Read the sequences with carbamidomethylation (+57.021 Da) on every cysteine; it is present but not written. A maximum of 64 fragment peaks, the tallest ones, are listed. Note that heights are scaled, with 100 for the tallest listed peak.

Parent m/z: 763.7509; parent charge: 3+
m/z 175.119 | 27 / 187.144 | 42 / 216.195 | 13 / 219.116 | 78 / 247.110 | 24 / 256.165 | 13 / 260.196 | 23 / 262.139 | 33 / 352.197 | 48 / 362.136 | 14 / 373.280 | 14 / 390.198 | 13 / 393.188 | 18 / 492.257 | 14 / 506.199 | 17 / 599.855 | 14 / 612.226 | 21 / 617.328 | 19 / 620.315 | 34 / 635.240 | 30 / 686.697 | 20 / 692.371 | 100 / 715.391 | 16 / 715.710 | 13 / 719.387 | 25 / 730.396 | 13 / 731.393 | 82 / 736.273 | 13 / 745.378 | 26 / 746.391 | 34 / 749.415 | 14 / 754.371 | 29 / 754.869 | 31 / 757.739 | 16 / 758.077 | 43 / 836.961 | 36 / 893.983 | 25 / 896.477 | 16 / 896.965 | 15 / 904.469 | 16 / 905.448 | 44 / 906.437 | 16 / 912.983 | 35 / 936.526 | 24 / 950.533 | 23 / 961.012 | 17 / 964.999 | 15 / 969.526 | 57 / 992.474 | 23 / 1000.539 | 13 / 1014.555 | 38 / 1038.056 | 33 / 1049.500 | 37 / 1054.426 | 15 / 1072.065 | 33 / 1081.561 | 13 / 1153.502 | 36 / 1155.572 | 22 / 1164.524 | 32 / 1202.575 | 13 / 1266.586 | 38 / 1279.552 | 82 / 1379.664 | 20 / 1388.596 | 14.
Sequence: TIHLSSIRPPRLEGDNIQDK (90%)
Modifications: none
Monoisotopic mass: 2288.2237 Da
Explained intensity: 35%
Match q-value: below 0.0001
Taxon: Mus musculus
Order taken from the database: T1-I2, S5-D15
Annotation: 692.371 is y_18³⁺, 969.526 is y_17²⁺, 352.197 is b_3, 758.077 is prec-NH3³⁺, 187.144 is a_2, 1014.555 is b_18²⁺, 836.961 is b_15²⁺, 912.983 is y_16²⁺, 1072.065 is b_19²⁺, 262.139 is y_2, 1038.056 is y_18²⁺, 893.983 is b_16²⁺, 950.533 is b_17²⁺, 617.328 is y_5, 961.012 is y_17-NH3²⁺, 757.739 is prec-H2O³⁺, 904.469 is y_16-NH3²⁺, 390.198 is y_3

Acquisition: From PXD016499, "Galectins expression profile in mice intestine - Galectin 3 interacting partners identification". This one is from Mus musculus. The protein sample was treated with trypsin for digestion. Fragmented using HCD.